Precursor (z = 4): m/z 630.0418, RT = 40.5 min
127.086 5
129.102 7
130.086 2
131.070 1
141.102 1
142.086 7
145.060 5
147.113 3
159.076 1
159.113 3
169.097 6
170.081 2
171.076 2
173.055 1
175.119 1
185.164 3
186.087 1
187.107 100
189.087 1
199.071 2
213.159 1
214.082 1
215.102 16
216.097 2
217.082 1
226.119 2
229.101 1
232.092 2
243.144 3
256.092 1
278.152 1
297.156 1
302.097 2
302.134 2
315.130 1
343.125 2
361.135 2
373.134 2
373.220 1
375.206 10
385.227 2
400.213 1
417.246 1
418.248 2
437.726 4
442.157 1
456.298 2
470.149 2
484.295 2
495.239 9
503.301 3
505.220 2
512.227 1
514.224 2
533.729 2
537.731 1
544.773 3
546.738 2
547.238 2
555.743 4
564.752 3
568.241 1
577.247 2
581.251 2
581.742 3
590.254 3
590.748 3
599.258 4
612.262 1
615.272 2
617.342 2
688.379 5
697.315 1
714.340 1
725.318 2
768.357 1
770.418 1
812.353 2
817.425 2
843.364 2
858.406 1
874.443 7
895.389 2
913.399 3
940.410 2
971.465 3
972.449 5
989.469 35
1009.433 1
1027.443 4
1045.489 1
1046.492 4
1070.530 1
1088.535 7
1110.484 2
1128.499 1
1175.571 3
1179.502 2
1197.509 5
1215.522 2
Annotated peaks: [(147.113, "y1 +K"), (278.152, "y2 +M"), (375.206, "y3 +P"), (503.301, "y4 +K"), (617.342, "y5 +N"), (688.379, "y6 +A"), (817.425, "y7 +E"), (874.443, "y8 +G"), (437.726, "y8++"), (989.469, "y9 +N[Deamidated]"), (495.239, "y9++"), (1088.535, "y10 +V"), (544.773, "y10++"), (1175.571, "y11 +S"), (858.406, "y16++"), (768.357, "y22+++"), (215.102, "b2 +DV"), (302.134, "b3 +S"), (129.102, "y1-H2O"), (130.086, "y1-NH3"), (400.213, "y7-H2O++"), (971.465, "y9-H2O"), (972.449, "y9-NH3"), (1070.530, "y10-H2O"), (505.220, "b10-NH3++"), (555.743, "b11-NH3++"), (612.262, "b12-H2O++"), (187.107, "a2"), (145.060, "SG internal"), (171.076, "ST-H2O internal"), (173.055, "N[Deamidated]G internal"), (186.087, "AN internal"), (189.087, "ST internal"), (199.071, "SE-H2O internal"), (214.082, "SGS-H2O internal"), (216.097, "TN internal"), (217.082, "SE internal"), (229.101, "PM internal"), (232.092, "SGS internal"), (243.144, "NK internal"), (302.097, "N[Deamidated]GE internal"), (315.130, "EAN internal"), (361.135, "SGSE internal"), (373.134, "N[Deamidated]GEA internal")]
Proposed sequence: DVSGSELNHSTNTSVN[Deamidated]GEANKPMK
Estimated confidence: high
Lower-ranked matches: nothing close
Chemical formula: C101H165N31O42S
Calculated mass: 2516.1449 Da
Error: -2.7 ppm
Matched intensity: 68%
Bonds covered: 14 of 23
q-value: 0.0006
Observed mass: 2516.138 Da

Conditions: The material is from Marchantia polymorpha. For digestion, trypsin was used. Spectra were acquired by HCD fragmentation; the instrument was Orbitrap Exploris 480.